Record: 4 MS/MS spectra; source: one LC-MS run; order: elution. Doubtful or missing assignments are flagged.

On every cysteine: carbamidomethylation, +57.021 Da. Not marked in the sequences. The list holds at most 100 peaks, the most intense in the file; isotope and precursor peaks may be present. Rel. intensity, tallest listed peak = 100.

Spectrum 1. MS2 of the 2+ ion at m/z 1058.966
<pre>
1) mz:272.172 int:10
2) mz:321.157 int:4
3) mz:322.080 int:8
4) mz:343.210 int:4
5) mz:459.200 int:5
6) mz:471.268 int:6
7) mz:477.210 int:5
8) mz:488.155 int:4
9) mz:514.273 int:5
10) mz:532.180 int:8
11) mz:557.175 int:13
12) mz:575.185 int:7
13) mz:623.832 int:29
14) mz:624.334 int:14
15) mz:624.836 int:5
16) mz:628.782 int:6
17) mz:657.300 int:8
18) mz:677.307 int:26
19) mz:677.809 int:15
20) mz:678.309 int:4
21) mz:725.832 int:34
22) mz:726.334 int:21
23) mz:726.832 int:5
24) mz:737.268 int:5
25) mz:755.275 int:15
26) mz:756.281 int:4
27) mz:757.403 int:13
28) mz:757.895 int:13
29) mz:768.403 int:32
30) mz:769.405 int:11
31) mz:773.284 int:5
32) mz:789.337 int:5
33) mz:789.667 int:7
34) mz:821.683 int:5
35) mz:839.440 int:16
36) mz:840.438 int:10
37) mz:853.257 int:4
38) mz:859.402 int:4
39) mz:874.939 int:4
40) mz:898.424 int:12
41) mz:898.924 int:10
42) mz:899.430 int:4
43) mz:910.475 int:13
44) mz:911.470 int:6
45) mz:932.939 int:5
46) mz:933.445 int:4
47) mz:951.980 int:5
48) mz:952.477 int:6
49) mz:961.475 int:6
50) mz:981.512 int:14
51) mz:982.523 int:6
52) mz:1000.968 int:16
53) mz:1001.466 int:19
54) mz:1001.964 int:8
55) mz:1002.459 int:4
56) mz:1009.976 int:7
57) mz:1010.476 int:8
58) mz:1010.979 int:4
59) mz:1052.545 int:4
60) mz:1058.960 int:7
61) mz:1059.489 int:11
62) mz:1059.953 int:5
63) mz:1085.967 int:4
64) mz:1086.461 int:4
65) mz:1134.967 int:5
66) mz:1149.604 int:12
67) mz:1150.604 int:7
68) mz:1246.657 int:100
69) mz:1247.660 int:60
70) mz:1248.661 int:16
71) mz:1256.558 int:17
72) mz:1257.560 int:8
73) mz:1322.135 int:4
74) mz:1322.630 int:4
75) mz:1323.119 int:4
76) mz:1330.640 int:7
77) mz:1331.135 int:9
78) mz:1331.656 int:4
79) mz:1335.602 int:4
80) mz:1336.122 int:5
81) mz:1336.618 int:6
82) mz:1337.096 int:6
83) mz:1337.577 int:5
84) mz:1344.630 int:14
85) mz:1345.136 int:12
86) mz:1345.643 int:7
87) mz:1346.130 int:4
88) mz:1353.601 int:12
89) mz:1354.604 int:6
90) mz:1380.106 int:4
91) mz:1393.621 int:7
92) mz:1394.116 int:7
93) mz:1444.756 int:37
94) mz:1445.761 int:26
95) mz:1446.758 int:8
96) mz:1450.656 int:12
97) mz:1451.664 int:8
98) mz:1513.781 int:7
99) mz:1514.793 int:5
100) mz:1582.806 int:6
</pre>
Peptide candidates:
1. GPS[Phospho]PSS[Phospho]PTPPAAAAPAEQAPR - 90%
2. GPS[Phospho]PS[Phospho]SPTPPAAAAPAEQAPR - 10%
Localization is not certain.
Matched peaks (first sequence):
| m/z | ion |
|---|---|
| 272.172 | y2 |
| 321.157 | b4-H3PO4 |
| 322.080 | b3 |
| 343.210 | y3 |
| 471.268 | y4 |
| 488.155 | b5-H2O |
| 575.185 | b6-H3PO4 |
| 623.832 | y13^2 |
| 624.334 | y13^2 13C |
| 624.836 | y13^2 13C2 |
| 768.403 | y7 |
| 769.405 | y7 13C |
| 773.284 | b8-H3PO4 |
| 839.440 | y8 |
| 840.438 | y8 13C |
| 853.257 | b8-H2O |
| 898.424 | y18^2 |
| 898.924 | y18^2 13C |
| 899.430 | y18^2 13C2 |
| 910.475 | y9 |
| 911.470 | y9 13C |
| 932.939 | y19-H3PO4^2 |
| 933.445 | y19-H3PO4^2 13C |
| 981.512 | y10 |
| 982.523 | y10 13C |
| 1009.976 | precursor-H3PO4^2 |
| 1010.476 | precursor-H3PO4^2 13C |
| 1010.979 | precursor-H3PO4^2 13C2 |
| 1052.545 | y11 |
| 1058.960 | precursor^2 |
| 1149.604 | y12 |
| 1150.604 | y12 13C |
| 1246.657 | y13 |
| 1247.660 | y13 13C |
| 1248.661 | y13 13C2 |
| 1444.756 | y15 |
| 1445.761 | y15 13C |
| 1446.758 | y15 13C2 |
| 1513.781 | y16-H3PO4 |
| 1514.793 | y16-H3PO4 13C |

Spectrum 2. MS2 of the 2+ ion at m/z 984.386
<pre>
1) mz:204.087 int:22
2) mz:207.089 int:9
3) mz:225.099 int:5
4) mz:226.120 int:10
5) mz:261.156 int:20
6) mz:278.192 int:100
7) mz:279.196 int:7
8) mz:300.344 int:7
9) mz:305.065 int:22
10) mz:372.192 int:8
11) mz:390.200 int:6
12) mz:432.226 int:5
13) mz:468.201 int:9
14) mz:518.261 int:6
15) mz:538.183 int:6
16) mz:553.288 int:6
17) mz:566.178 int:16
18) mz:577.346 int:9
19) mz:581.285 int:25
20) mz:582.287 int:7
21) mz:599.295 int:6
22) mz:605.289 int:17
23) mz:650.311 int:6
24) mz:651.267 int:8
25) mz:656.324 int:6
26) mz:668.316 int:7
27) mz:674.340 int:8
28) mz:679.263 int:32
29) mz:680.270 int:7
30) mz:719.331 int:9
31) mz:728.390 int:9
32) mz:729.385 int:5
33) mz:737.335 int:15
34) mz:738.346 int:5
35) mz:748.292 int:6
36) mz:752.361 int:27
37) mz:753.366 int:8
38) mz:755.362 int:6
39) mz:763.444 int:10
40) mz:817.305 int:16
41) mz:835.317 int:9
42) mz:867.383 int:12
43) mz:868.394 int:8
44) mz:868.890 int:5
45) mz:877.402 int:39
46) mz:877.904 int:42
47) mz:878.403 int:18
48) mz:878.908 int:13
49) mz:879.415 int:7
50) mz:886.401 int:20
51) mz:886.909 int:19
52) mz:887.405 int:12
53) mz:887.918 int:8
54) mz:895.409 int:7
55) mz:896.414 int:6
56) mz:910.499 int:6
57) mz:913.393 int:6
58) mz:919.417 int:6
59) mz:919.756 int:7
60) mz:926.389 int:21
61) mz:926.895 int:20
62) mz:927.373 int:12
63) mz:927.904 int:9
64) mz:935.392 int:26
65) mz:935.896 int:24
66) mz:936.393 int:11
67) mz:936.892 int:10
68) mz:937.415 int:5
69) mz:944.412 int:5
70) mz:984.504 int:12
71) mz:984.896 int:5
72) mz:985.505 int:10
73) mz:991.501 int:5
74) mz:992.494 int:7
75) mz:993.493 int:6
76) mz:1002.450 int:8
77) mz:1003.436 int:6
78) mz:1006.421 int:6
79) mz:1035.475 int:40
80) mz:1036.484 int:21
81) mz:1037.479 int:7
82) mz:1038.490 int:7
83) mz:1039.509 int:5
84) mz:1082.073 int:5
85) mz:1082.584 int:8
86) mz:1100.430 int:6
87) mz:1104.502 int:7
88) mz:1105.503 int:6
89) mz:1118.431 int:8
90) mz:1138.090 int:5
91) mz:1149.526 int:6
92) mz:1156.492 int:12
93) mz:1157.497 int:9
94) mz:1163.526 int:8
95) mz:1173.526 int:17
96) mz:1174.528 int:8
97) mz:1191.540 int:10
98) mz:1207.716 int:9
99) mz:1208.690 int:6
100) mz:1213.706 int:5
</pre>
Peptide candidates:
1. HS[Phospho]GGFLSS[Phospho]PADFSQENK - 98%
Matched peaks:
| m/z | ion |
|---|---|
| 207.089 | b2-H3PO4 |
| 261.156 | y2 |
| 305.065 | b2 |
| 372.192 | y3-H2O |
| 390.200 | y3 |
| 468.201 | b5-H3PO4 |
| 518.261 | y4 |
| 538.183 | a5 |
| 566.178 | b5 |
| 581.285 | b6-H3PO4 |
| 582.287 | b6-H3PO4 13C |
| 605.289 | y5 |
| 651.267 | a6 |
| 668.316 | b7-H3PO4 |
| 679.263 | b6 |
| 680.270 | b6 13C |
| 748.292 | b7-H2O |
| 752.361 | y6 |
| 753.366 | y6 13C |
| 835.317 | b8-H3PO4 |
| 867.383 | y7 |
| 868.394 | y7 13C |
| 935.392 | precursor-H3PO4^2 |
| 935.896 | precursor-H3PO4^2 13C |
| 936.393 | precursor-H3PO4^2 13C2 |
| 936.892 | precursor-H3PO4^2 13C3 |
| 1035.475 | y9 |
| 1036.484 | y9 13C |
| 1037.479 | y9 13C2 |
| 1038.490 | y9 13C3 |
| 1104.502 | y10-H3PO4 |
| 1105.503 | y10-H3PO4 13C |
| 1118.431 | b11-H3PO4 |
| 1191.540 | y11-H3PO4 |

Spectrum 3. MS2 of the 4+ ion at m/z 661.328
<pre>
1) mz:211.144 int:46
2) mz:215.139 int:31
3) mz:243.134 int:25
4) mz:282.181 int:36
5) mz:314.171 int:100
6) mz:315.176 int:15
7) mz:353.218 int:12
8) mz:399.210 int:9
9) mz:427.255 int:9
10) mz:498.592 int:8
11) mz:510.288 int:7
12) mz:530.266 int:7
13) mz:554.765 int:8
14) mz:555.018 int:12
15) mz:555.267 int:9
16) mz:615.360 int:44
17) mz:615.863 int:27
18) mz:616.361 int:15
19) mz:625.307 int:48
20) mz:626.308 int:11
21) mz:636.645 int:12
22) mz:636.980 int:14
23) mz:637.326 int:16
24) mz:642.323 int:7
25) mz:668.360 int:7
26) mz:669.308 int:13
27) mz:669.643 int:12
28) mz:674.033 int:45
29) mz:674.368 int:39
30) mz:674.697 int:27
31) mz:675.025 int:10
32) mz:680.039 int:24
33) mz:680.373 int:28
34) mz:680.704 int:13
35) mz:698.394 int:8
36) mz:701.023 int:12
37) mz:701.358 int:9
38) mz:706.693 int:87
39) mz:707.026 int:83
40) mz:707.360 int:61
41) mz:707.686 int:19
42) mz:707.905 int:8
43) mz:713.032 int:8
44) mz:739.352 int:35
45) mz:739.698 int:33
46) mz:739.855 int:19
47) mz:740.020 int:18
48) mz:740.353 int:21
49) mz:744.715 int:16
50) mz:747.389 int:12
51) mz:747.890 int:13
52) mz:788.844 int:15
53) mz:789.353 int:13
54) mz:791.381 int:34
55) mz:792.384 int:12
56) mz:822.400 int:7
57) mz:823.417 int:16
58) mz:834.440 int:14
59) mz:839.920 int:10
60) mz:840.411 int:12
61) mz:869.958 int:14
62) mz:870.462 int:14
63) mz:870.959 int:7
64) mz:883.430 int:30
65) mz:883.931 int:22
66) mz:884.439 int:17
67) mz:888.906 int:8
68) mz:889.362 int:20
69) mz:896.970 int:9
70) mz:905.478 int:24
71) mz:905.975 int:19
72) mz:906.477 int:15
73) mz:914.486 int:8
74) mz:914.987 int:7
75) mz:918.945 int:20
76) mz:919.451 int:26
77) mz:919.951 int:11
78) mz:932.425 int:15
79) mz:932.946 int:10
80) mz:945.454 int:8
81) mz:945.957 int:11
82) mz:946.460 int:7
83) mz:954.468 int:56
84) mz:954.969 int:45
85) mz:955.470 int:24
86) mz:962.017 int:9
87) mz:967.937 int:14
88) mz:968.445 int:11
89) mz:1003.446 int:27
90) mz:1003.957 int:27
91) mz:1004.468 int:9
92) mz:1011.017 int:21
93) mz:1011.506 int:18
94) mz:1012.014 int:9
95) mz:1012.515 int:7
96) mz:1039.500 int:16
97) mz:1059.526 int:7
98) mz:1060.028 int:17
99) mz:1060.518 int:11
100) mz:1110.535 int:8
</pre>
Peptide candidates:
1. ALELPLAASSIPRPRT[Phospho]PS[Phospho]PESHR - 95%
Matched peaks:
| m/z | ion |
|---|---|
| 282.181 | internal PLA |
| 314.171 | b3 |
| 315.176 | b3 13C |
| 353.218 | internal PLAA |
| 399.210 | y3 |
| 427.255 | b4 |
| 625.307 | y5 |
| 626.308 | y5 13C |
| 669.308 | y17^3 |
| 669.643 | y17^3 13C |
| 739.352 | y19^3 |
| 788.844 | y12^2 |
| 791.381 | y7-H3PO4 |
| 792.384 | y7-H3PO4 13C |
| 839.920 | y14-H3PO4^2 |
| 883.430 | y15-H3PO4^2 |
| 883.931 | y15-H3PO4^2 13C |
| 884.439 | y15-H3PO4^2 13C2 |
| 888.906 | y14^2 |
| 889.362 | y7 |
| 918.945 | y16-H3PO4^2 |
| 919.451 | y16-H3PO4^2 13C |
| 919.951 | y16-H3PO4^2 13C2 |
| 932.425 | y15^2 |
| 954.468 | y17-H3PO4^2 |
| 954.969 | y17-H3PO4^2 13C |
| 955.470 | y17-H3PO4^2 13C2 |
| 967.937 | y16^2 |
| 968.445 | y16^2 13C |
| 1003.446 | y17^2 |
| 1011.017 | y18-H3PO4^2 |
| 1059.526 | y19-H3PO4^2 |
| 1060.028 | y19-H3PO4^2 13C |

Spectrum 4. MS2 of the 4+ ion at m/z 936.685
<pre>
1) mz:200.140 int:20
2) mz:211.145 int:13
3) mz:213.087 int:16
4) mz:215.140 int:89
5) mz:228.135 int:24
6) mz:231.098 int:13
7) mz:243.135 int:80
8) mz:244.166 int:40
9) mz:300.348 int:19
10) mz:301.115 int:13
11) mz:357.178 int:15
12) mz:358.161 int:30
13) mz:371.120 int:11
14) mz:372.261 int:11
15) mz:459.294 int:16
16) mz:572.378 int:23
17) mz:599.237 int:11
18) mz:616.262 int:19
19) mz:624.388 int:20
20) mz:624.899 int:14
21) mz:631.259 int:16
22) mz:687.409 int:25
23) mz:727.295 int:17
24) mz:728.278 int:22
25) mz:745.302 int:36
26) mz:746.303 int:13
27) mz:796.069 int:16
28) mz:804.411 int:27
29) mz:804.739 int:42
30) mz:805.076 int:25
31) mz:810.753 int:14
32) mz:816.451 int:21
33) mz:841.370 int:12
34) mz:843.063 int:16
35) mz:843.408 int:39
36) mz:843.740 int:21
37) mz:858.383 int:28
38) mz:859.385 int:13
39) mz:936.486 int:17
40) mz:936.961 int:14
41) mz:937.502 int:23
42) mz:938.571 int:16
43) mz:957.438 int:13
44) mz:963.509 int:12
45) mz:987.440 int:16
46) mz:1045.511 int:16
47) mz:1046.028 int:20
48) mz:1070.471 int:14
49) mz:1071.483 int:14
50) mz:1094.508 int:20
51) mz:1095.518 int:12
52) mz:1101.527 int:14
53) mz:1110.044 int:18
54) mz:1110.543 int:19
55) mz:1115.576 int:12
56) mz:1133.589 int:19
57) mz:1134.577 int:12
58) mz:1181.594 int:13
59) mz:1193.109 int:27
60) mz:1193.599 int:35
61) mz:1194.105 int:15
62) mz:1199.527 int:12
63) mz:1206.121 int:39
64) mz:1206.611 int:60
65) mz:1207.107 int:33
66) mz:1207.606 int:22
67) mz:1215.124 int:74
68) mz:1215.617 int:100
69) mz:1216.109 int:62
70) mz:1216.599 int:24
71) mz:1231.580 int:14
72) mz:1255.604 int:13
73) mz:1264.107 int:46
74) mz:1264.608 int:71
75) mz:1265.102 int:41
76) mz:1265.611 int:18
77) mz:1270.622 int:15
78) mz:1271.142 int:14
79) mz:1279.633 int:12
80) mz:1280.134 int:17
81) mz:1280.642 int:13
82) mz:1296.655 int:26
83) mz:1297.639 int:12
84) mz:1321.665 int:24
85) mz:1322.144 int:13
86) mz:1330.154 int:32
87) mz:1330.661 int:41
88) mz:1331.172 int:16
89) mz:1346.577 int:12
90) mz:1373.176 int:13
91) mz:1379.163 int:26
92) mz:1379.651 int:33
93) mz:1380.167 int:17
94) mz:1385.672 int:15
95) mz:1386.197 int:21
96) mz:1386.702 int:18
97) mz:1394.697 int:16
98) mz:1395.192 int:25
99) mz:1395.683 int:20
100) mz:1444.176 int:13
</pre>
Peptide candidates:
1. IEDSGENLETEPLESQDRELLDTS[Phospho]FEDLSKPK - 80%
2. IEDSGENLETEPLESQDRELLDT[Phospho]SFEDLSKPK - 15%
Localization is not certain.
Matched peaks (first sequence):
| m/z | ion |
|---|---|
| 200.140 | internal NL-CO |
| 211.145 | internal PL |
| 213.087 | internal ET-H2O |
| 215.140 | a2 |
| 228.135 | internal NL |
| 231.098 | internal ET |
| 243.135 | b2 |
| 244.166 | y2 |
| 301.115 | internal GEN |
| 357.178 | internal ENL |
| 358.161 | b3 |
| 372.261 | y3 |
| 459.294 | y4 |
| 572.378 | y5 |
| 631.259 | b6 |
| 687.409 | y6 |
| 727.295 | b7-H2O |
| 728.278 | b7-NH3 |
| 745.302 | b7 |
| 746.303 | b7 13C |
| 816.451 | y7 |
| 841.370 | b8-NH3 |
| 843.063 | y21^3 |
| 858.383 | b8 |
| 859.385 | b8 13C |
| 963.509 | y8 |
| 987.440 | b9 |
| 1045.511 | y18-H3PO4^2 |
| 1070.471 | b10-H2O |
| 1071.483 | b10-H2O 13C |
| 1094.508 | y18^2 |
| 1110.044 | y19-H3PO4^2 |
| 1110.543 | y19-H3PO4^2 13C |
| 1133.589 | y10-H3PO4 |
| 1199.527 | b11-H2O |
| 1215.124 | y21-H3PO4^2 |
| 1215.617 | y21-H3PO4^2 13C |
| 1216.109 | y21-H3PO4^2 13C2 |
| 1231.580 | y10 |
| 1264.107 | y21^2 |
| 1264.608 | y21^2 13C |
| 1265.102 | y21^2 13C2 |
| 1265.611 | y21^2 13C3 |
| 1279.633 | y22-H3PO4^2 |
| 1280.134 | y22-H3PO4^2 13C |
| 1280.642 | y22-H3PO4^2 13C2 |
| 1330.154 | y23-H3PO4^2 |
| 1330.661 | y23-H3PO4^2 13C |
| 1331.172 | y23-H3PO4^2 13C2 |
| 1346.577 | y11 |
| 1379.163 | y23^2 |
| 1394.697 | y24-H3PO4^2 |
| 1395.192 | y24-H3PO4^2 13C |
| 1395.683 | y24-H3PO4^2 13C2 |

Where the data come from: Species of origin: Homo sapiens. Sample details: strain: Jurkat (CD22BBz CAR clone) co-incubated with NALM6; material: cells; time: 15 min co-incubation; extract: phosphopeptides (TiO2 and Fe-NTA enrichment); fraction: high pH fraction 11. The peptides result from digestion with trypsin. Recorded with HCD fragmentation (instrument: Q Exactive HF-X).